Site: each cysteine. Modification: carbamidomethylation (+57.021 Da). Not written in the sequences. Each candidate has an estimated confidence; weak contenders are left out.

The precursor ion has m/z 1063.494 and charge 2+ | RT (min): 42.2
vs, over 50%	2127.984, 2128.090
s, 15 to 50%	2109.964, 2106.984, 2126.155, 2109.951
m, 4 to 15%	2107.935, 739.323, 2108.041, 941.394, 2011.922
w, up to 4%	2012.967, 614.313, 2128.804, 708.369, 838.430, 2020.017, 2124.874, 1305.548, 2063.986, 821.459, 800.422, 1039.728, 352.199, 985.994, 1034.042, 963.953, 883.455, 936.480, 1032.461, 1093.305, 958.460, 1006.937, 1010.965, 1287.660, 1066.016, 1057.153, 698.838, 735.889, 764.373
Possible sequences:
1. LHTLNEINSYAMACGFER [90%]
Modifications: only the fixed ones; Elemental formula: C91H140N26O29S2; Intensity explained: 8%; Cleavages seen: 6 of 17; Protein match: Class I SAM-dependent methyltransferase (D1632_13550, A0A3M7L794); Protein positions: 197-214; Neutral mass: 2124.973 Da
Peak assignments: y6 739.323; y8 941.394; b6 708.369; y11 1305.548; b7 821.459; b3 352.199; y17++ 1006.937

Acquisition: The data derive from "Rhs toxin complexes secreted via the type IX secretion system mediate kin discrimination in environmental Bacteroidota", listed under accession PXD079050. The biological material was derived from Chryseobacterium nematophagum. The sample: material: culture supernatant (secreted proteins); time: overnight culture; extract: TCA precipitation. Cleaved with trypsin. Instrument | timsTOF HT.